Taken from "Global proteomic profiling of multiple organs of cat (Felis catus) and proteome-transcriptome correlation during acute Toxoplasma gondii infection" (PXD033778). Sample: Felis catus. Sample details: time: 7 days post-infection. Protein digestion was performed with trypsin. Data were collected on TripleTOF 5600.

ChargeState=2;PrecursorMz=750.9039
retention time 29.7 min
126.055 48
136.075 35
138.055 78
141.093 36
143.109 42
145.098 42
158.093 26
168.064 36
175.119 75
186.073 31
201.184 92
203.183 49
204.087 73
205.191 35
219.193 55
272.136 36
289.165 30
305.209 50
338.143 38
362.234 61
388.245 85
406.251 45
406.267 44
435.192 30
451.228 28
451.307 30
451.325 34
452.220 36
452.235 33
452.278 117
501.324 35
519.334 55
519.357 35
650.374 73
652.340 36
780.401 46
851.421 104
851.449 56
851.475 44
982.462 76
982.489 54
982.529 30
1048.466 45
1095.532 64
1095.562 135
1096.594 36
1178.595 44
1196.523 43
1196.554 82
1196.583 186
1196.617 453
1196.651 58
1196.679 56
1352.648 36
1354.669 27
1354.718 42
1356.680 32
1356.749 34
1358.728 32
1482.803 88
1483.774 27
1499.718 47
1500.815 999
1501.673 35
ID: [+304.2054]-TLMAQSIYGGR
Probability correct: 0.99
Competing matches: none in contention
Mods: an iTRAQ 8-plex tag on the N-terminus | Elemental formula: C58[13C]7H109N18[15N]O19S | Calculated monoisotopic mass: 1499.8073 Da | Precursor mass error: -9.4 ppm | Intensity explained: 38% | Bonds covered: 8 of 10 | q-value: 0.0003 | Protein match: AAA+ ATPase domain-containing protein (DYNC1H1, A0ABI7XU61) | Species: Felis catus | Order taken from the database: S6-I7
Peak labels:
126.055 48 <unassigned>
136.075 35 <imm. Y>
138.055 78 <unassigned>
141.093 36 <unassigned>
143.109 42 <unassigned>
145.098 42 <unassigned>
158.093 26 <y1-NH3>
168.064 36 <unassigned>
175.119 75 <y1>
186.073 31 <unassigned>
201.184 92 <unassigned>
203.183 49 <unassigned>
204.087 73 <unassigned>
205.191 35 <unassigned>
219.193 55 <unassigned>
272.136 36 <y3-NH3>
289.165 30 <y3>
305.209 50 <unassigned>
338.143 38 <unassigned>
362.234 61 <unassigned>
388.245 85 <unassigned>
406.251 45 <unassigned>
406.267 44 <b1>
435.192 30 <y4-NH3>
451.228 28 <unassigned>
451.307 30 <unassigned>
451.325 34 <unassigned>
452.220 36 <y4>
452.235 33 <unassigned>
452.278 117 <unassigned>
501.324 35 <b2-H2O>
519.334 55 <b2>
519.357 35 <unassigned>
650.374 73 <b3>
652.340 36 <y6>
780.401 46 <y7>
851.421 104 <unassigned>
851.449 56 <y8>
851.475 44 <unassigned>
982.462 76 <unassigned>
982.489 54 <y9>
982.529 30 <unassigned>
1048.466 45 <unassigned>
1095.532 64 <unassigned>
1095.562 135 <y10>
1096.594 36 <unassigned>
1178.595 44 <unassigned>
1196.523 43 <unassigned>
1196.554 82 <unassigned>
1196.583 186 <unassigned>
1196.617 453 <unassigned>
1196.651 58 <unassigned>
1196.679 56 <unassigned>
1352.648 36 <unassigned>
1354.669 27 <unassigned>
1354.718 42 <unassigned>
1356.680 32 <unassigned>
1356.749 34 <unassigned>
1358.728 32 <unassigned>
1482.803 88 <unassigned>
1483.774 27 <unassigned>
1499.718 47 <unassigned>
1500.815 999 <precursor>
1501.673 35 <unassigned>